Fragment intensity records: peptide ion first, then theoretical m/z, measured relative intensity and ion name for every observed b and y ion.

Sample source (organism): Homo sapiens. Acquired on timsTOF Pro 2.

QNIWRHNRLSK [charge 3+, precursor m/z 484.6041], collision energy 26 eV
	455.770 [356] <y7²⁺>
	548.810 [377] <y8²⁺>
	605.352 [1000] <y9²⁺>
	617.373 [223] <y5>
	653.350 [346] <b10²⁺>
	662.373 [466] <y10²⁺>
	754.432 [264] <y6>
	835.432 [161] <b6>

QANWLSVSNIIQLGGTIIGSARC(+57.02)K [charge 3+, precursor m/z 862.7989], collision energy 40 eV
	314.146 [376] <b3>
	500.225 [328] <b4>
	531.790 [272] <y10²⁺>
	560.301 [355] <y11²⁺>
	613.309 [714] <b5>
	616.843 [390] <y12²⁺>
	621.314 [369] <y5>
	678.335 [448] <y6>
	680.872 [300] <y13²⁺>
	700.341 [307] <b6>
	737.414 [300] <y14²⁺>
	791.419 [376] <y7>
	793.956 [379] <y15²⁺>
	799.410 [362] <b7>
	850.977 [272] <y16²⁺>
	894.493 [1000] <y17²⁺>
	904.503 [79] <y8>
	944.028 [524] <y18²⁺>
	987.544 [490] <y19²⁺>
	1000.485 [245] <b9>
	1044.086 [824] <y20²⁺>
	1062.572 [241] <y10>
	1113.569 [231] <b10>
	1119.594 [310] <y11>
	1137.125 [283] <y21²⁺>
	1194.147 [272] <y22²⁺>
	1220.642 [379] <b23²⁺>
	1226.653 [248] <b11>
	1229.665 [317] <y23²⁺>
	1232.678 [238] <y12>
	1360.737 [55] <y13>

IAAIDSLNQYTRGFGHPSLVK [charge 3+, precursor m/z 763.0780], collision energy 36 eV
	256.166 [342] <b3>
	359.265 [456] <y3>
	369.250 [300] <b4>
	484.277 [264] <b5>
	543.350 [202] <y5>
	599.838 [287] <y11²⁺>
	673.857 [342] <b12²⁺>
	680.409 [342] <y6>
	681.370 [68] <y12²⁺>
	684.393 [202] <b7>
	702.367 [596] <b13²⁺>
	745.399 [345] <y13²⁺>
	798.436 [345] <b8>
	802.421 [270] <y14²⁺>
	858.963 [674] <y15²⁺>
	902.479 [352] <y16²⁺>
	926.494 [326] <b9>
	941.520 [186] <y9>
	959.992 [1000] <y17²⁺>
	964.984 [267] <b18²⁺>
	1016.534 [453] <y18²⁺>
	1052.053 [345] <y19²⁺>
	1071.061 [453] <b20²⁺>
	1087.571 [505] <y20²⁺>
	1089.557 [88] <b10>

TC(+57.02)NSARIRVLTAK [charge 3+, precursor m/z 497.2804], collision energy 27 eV
	262.086 [294] <b2>
	319.198 [437] <y3>
	480.246 [827] <b8²⁺>
	514.340 [39] <y9²⁺>
	529.780 [247] <b9²⁺>
	531.350 [303] <y5>
	557.856 [537] <y10²⁺>
	586.322 [524] <b10²⁺>
	614.878 [654] <y11²⁺>
	636.846 [550] <b11²⁺>
	672.364 [844] <b12²⁺>
	690.299 [390] <b6>
	694.893 [1000] <y12²⁺>
	800.535 [264] <y7>
	803.383 [221] <b7>

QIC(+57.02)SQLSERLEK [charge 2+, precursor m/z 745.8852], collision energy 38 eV
	389.239 [1000] <y3>
	489.213 [450] <b4>
	545.341 [589] <y4>
	617.271 [930] <b5>
	674.383 [240] <y5>
	730.355 [597] <b6>
	761.415 [527] <y6>
	874.499 [682] <y7>
	1002.558 [488] <y8>
	1089.590 [597] <y9>
	1102.531 [589] <b9>
	1249.620 [651] <y10>
	1344.658 [915] <b11>
	1362.705 [582] <y11>

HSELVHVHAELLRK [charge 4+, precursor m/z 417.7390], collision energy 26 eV
	352.180 [867] <b6²⁺>
	354.141 [394] <b3>
	365.235 [576] <y6²⁺>
	401.714 [842] <b7²⁺>
	416.298 [782] <y3>
	433.764 [933] <y7²⁺>
	467.225 [697] <b4>
	470.243 [661] <b8²⁺>
	483.298 [497] <y8²⁺>
	505.762 [1000] <b9²⁺>
	529.382 [309] <y4>
	551.828 [582] <y9²⁺>
	566.293 [861] <b5>
	601.362 [788] <y10²⁺>
	658.425 [382] <y5>
	703.352 [406] <b6>
	729.462 [667] <y6>
	761.418 [436] <b13²⁺>
	802.421 [321] <b7>
	866.521 [806] <y7>
	965.589 [473] <y8>

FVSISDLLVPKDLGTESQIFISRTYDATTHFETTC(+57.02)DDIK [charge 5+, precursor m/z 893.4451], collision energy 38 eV
	247.144 [871] <b2>
	334.176 [800] <b3>
	447.260 [793] <b4>
	534.292 [464] <b5>
	633.277 [828] <y10²⁺>
	649.319 [757] <b6>
	734.325 [750] <y12²⁺>
	762.403 [500] <b7>
	769.843 [593] <y13²⁺>
	857.967 [636] <b16²⁺>
	875.487 [543] <b8>
	974.556 [293] <b9>
	981.419 [436] <y8>
	1037.463 [671] <y17²⁺>
	1128.488 [286] <y9>
	1211.055 [1000] <y20²⁺>
	1375.142 [686] <y23²⁺>